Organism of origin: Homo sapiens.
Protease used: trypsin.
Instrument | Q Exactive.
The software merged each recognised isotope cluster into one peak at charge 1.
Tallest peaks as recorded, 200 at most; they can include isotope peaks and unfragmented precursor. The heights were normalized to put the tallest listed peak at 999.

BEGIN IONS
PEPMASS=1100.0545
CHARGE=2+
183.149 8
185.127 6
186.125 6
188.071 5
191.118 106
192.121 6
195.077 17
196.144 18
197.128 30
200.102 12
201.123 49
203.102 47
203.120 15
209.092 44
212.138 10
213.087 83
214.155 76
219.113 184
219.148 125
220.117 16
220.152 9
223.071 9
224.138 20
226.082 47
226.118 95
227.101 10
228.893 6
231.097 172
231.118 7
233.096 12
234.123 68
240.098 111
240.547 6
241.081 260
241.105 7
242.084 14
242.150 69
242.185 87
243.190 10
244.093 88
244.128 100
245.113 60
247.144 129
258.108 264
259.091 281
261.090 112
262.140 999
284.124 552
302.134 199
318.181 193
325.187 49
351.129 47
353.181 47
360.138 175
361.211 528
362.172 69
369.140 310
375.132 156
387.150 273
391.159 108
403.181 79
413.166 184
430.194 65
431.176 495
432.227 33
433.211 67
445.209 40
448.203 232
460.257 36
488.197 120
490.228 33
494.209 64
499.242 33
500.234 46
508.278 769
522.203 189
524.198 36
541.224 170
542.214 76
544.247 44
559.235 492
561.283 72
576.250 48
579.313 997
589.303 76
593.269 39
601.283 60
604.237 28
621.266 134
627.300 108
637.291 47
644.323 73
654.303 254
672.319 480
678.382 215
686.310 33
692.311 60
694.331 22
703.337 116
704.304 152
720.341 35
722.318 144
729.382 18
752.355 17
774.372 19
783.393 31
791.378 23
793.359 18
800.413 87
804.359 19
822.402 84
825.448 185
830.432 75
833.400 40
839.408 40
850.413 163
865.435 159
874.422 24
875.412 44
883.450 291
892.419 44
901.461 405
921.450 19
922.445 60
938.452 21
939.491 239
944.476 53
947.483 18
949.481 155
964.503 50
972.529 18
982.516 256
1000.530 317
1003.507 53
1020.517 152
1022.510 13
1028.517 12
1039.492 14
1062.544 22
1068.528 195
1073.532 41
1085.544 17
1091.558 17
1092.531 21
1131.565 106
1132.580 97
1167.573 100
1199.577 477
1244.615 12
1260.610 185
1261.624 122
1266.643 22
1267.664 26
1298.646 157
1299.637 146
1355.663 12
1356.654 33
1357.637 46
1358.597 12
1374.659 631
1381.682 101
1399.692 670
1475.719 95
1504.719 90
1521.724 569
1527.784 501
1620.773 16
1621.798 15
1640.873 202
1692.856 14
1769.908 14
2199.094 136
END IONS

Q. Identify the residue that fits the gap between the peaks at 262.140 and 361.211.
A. The spacing comes out at 99.071. That corresponds to valine (V), residue mass 99.068.

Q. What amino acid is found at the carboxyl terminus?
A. The residue is lysine (K).

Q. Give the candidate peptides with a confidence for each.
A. {"ATEEQLKTVMENFVAFVDK": "almost certain"}

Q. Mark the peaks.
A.
- 191.118: internal AF-CO
- 192.121: internal AF-CO isotope
- 201.123: internal TV
- 203.102: internal TE-CO
- 203.120: internal VM-CO
- 213.087: internal TE-H2O
- 214.155: internal QL-CO
- 219.113: internal AF
- 219.148: internal FV-CO
- 220.117: internal AF isotope
- 220.152: internal FV-CO isotope
- 226.082: internal EN-H2O
- 231.097: internal TE
- 231.118: internal VM
- 233.096: internal ME-CO
- 240.098: internal EQ-H2O
- 241.081: internal EE-H2O
- 242.084: internal EE-H2O isotope
- 242.150: internal QL
- 242.185: internal LK
- 243.190: internal LK isotope
- 244.093: internal EN
- 244.128: y2-H2O+
- 245.113: y2-NH3+
- 247.144: internal FV
- 258.108: internal EQ
- 259.091: internal EE
- 261.090: internal ME
- 262.140: y2+
- 284.124: b3-H2O+
- 302.134: b3+
- 318.181: internal FVA
- 360.138: internal TEE
- 361.211: y3+
- 362.172: internal FVD
- 369.140: internal EEQ-H2O
- 375.132: internal MEN
- 387.150: internal EEQ
- 391.159: internal ENF
- 403.181: a4+
- 413.166: b4-H2O+
- 431.176: b4+
- 432.227: internal NFVA
- 433.211: internal AFVD
- 460.257: internal KTVM
- 488.197: internal TEEQ
- 490.228: internal ENFV
- 500.234: internal EEQL
- 508.278: y4+
- 522.203: internal MENF
- 541.224: b5-H2O+
- 542.214: b5-NH3+
- 559.235: b5+
- 579.313: y5+
- 644.323: a6+
- 654.303: b6-H2O+
- 672.319: b6+
- 678.382: y6+
- 752.355: b13-H2O++
- 783.393: b7-NH3+
- 800.413: b7+
- 825.448: y7+
- 883.450: b8-H2O+
- 901.461: b8+
- 939.491: y8+
- 949.481: y16++
- 972.529: a9+
- 982.516: b9-H2O+
- 1000.530: b9+
- 1068.528: y9+
- 1131.565: b10+
- 1199.577: y10+
- 1260.610: b11+
- 1261.624: b11+ isotope
- 1298.646: y11+
- 1356.654: b12-H2O+
- 1357.637: b12-NH3+
- 1374.659: b12+
- 1381.682: y12-H2O+
- 1399.692: y12+
- 1521.724: b13+
- 1527.784: y13+
- 1640.873: y14+
- 2199.094: precursor+

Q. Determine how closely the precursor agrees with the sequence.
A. Using the theoretical m/z of 1100.0537, one obtains an error of +0.7 ppm.